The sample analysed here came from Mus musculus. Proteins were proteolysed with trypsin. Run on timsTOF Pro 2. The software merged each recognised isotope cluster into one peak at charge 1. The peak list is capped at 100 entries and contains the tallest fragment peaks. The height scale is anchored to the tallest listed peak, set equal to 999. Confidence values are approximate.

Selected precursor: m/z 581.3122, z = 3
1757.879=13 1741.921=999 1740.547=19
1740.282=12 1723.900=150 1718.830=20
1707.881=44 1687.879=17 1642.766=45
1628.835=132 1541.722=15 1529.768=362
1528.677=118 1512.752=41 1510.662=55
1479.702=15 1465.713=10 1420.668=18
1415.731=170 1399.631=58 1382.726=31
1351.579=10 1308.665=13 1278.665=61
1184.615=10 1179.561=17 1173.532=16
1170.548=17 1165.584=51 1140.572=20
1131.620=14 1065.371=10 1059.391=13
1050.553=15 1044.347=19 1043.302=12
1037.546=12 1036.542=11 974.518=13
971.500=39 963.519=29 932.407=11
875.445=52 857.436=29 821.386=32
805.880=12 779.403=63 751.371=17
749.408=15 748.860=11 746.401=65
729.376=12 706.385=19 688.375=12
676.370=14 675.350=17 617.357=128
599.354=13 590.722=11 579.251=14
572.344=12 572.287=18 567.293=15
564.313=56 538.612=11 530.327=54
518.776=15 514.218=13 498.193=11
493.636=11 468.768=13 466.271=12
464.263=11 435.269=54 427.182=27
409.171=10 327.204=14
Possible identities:
1) IVNHLEKESQEFLR | high
PTMs: none
Molecular formula: C77H124N22O24
Calculated monoisotopic mass: 1740.9159 Da
Precursor error: -0.6 ppm
Explained intensity: 59%
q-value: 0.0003
Peak identities: 327.204 -> b3, 435.269 -> y3, 464.263 -> b4, 518.776 -> y8++, 564.313 -> y4, 675.350 -> y5-NH3, 688.375 -> b6-H2O, 706.385 -> b6, 779.403 -> y6, 963.519 -> b8, 1036.542 -> y8, 1037.546 -> y8 isotope, 1050.553 -> b9, 1165.584 -> y9, 1278.665 -> y10, 1415.731 -> y11, 1512.752 -> y12-NH3, 1529.768 -> y12, 1628.835 -> y13, 1741.921 -> precursor